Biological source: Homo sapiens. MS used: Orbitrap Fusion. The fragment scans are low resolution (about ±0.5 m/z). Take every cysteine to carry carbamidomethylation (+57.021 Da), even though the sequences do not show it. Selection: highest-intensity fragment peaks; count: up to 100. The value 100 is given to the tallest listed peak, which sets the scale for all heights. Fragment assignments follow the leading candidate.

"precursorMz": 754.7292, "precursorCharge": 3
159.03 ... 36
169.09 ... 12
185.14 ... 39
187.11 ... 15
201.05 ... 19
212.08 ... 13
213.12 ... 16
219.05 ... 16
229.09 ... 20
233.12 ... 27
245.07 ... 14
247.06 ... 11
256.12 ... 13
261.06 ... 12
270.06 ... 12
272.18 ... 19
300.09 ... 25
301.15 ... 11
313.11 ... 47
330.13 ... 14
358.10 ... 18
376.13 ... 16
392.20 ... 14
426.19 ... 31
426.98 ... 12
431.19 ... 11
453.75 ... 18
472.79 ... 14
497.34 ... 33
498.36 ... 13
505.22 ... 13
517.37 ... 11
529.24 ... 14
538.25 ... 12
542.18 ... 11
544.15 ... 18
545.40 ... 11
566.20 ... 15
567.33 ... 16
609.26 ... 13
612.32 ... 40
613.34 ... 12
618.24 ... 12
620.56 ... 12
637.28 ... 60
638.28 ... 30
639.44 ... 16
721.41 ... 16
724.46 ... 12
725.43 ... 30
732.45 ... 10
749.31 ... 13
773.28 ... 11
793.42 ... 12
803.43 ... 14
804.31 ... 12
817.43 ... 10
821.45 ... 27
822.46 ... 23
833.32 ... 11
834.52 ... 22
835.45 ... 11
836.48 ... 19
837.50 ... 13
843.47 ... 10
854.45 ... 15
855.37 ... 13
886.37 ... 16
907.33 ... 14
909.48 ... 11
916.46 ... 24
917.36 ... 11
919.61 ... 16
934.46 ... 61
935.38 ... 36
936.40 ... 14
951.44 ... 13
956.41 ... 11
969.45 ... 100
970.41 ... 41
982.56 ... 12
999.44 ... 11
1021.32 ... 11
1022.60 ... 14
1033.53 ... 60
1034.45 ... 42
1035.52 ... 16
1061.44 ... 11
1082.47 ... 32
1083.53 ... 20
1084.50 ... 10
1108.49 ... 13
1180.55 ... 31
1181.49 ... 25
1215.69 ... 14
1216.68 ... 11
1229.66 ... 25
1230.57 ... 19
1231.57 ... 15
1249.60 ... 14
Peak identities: 256.12 -> y2, 272.18 -> a3, 300.09 -> b3, 313.11 -> y3, 426.19 -> y4, 497.34 -> y5, 498.36 -> y5 iso1, 517.37 -> b10++, 538.25 -> a5, 566.20 -> b5, 609.26 -> a6, 612.32 -> y6, 613.34 -> y6 iso1, 637.28 -> b6, 638.28 -> b6 iso1, 721.41 -> y13++, 725.43 -> y7, 821.45 -> b8, 836.48 -> y8-H2O, 837.50 -> y8-H2O iso1, 854.45 -> y8, 916.46 -> b9-H2O, 917.36 -> b9-H2O iso1, 934.46 -> b9, 935.38 -> b9 iso1, 951.44 -> y9-H2O, 969.45 -> y9, 970.41 -> y9 iso1, 1033.53 -> b10, 1034.45 -> b10 iso1, 1082.47 -> y10 or y20++, 1180.55 -> b11, 1181.49 -> b11 iso1, 1229.66 -> y11, 1230.57 -> y11 iso1
Rank 1: VAEEHAPSIVFIDEIDAIGTK[Label:13C(6)15N(2)]
Confidence: 0.98
Alternatives: nothing close
Modified residues: a heavy SILAC label on K21 | Formula: C95[13C]6H160N22[15N]2O34 | Calculated mass: 2261.1671 Da | Precursor mass error: -0.6 ppm | Explained intensity: 51% | Cleavages seen: 15 of 20 | From protein: 26S proteasome regulatory subunit 4 (PSMC1, P62191) | Residues: 273-293 | Organism: Homo sapiens | Neutral mass: 2261.166 Da